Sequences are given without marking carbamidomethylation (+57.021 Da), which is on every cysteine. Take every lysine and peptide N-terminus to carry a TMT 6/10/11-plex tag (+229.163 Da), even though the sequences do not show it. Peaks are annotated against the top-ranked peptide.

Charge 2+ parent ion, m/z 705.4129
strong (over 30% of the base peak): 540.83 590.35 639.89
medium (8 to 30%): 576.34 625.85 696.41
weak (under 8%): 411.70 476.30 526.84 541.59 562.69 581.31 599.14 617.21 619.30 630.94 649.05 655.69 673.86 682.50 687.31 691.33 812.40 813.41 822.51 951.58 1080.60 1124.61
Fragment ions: [(590.35, "b9++"), (639.89, "b10++"), (540.83, "b8++"), (696.41, "parent-H2O++"), (476.30, "b7++"), (822.51, "b6+"), (691.33, "b5-H2O+"), (951.58, "b7+"), (1080.60, "b8+")]
Putative peptide: ALTGHLEEVVL (0.98)
Modified residues: only the fixed ones | Elemental formula: C61[13C]4H109N14[15N]O19 | Calculated mass: 1408.8129 Da | Mass error: -1.2 ppm | Share of listed intensity explained: 83% | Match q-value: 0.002 | Neutral mass: 1408.811 Da | Termini: one end was not made by the enzyme

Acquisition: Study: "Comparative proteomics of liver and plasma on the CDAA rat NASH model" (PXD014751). Sample from Rattus norvegicus. Sample conditions: strain: Han Wistar (RjHan:WI); time: 12 weeks on diet; diet: CDAA and CSAA animals mixed in one TMT plex. The sample was digested using trypsin. Mass spectrometer Orbitrap Fusion Lumos, fragmentation CID. Fragment m/z values are accurate only to about 0.5.